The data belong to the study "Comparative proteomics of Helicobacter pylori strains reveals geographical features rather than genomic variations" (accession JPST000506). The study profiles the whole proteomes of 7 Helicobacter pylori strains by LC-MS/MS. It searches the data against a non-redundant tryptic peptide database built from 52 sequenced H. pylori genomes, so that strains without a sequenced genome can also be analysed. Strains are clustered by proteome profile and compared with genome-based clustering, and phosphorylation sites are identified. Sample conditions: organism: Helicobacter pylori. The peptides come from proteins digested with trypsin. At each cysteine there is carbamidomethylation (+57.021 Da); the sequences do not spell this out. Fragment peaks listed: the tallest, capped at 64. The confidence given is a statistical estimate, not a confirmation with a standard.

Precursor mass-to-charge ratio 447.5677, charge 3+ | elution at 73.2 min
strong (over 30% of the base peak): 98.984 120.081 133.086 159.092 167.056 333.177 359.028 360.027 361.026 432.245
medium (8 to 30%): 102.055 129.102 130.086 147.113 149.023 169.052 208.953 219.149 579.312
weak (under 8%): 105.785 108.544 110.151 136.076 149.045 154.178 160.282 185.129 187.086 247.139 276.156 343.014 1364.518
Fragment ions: 147.11 -> y1, 276.16 -> y2, 333.18 -> y3, 432.25 -> y4, 579.31 -> y5, 185.13 -> b2, 129.10 -> y1-H2O, 130.09 -> y1-NH3, 102.06 -> imm. E, 120.08 -> imm. F, 136.08 -> imm. Y, 159.09 -> imm. W
Candidate: IAWYEVFVGEK
Match probability: 99%
Theoretical neutral mass: 1339.6812 Da
Intensity explained: 45%
Protein: Isocitrate dehydrogenase [NADP] (icd, P56063)
Species: Helicobacter pylori
Neutral mass: 1339.681 Da
Residues whose order the peaks leave open: I1-A2, W3-V6